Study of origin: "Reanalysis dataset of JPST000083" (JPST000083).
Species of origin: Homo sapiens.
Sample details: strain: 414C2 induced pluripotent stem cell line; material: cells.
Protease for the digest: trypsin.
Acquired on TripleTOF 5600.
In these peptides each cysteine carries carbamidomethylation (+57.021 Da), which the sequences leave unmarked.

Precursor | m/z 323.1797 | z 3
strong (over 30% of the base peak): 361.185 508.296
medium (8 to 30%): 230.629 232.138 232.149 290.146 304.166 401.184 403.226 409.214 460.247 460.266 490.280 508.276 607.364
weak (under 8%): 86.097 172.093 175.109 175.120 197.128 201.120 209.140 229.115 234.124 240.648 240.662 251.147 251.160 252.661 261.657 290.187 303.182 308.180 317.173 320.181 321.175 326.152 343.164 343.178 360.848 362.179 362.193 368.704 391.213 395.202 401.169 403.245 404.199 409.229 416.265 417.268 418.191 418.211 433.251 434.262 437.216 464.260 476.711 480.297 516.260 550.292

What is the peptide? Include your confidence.
LHGTVVEGR (confidence 95%)

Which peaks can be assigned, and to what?
  175.120 y1
  232.138 y2
  361.185 y3
  460.247 y4
  230.629 y4++
  251.147 b2
  409.214 b4
  508.296 b5
  607.364 b6
  368.704 b7++
  343.178 y3-H2O
  172.093 y3-H2O++
  391.213 b4-H2O
  490.280 b5-H2O
  480.297 a5
  317.173 precursor-H2O+++
  395.202 int(HGTV)
  86.097 L/I immonium

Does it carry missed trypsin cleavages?
The peptide contains none.

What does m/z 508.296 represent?
m/z 508.296, ion b5, the first 5 residues (LHGTV), charge 1+.

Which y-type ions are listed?
y1, y2, y3 and y4.

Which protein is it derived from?
RNA binding protein fox-1 homolog 1 (RBFOX1, Q9NWB1), residues 176 to 184; it is shared, with other genes numbering 1.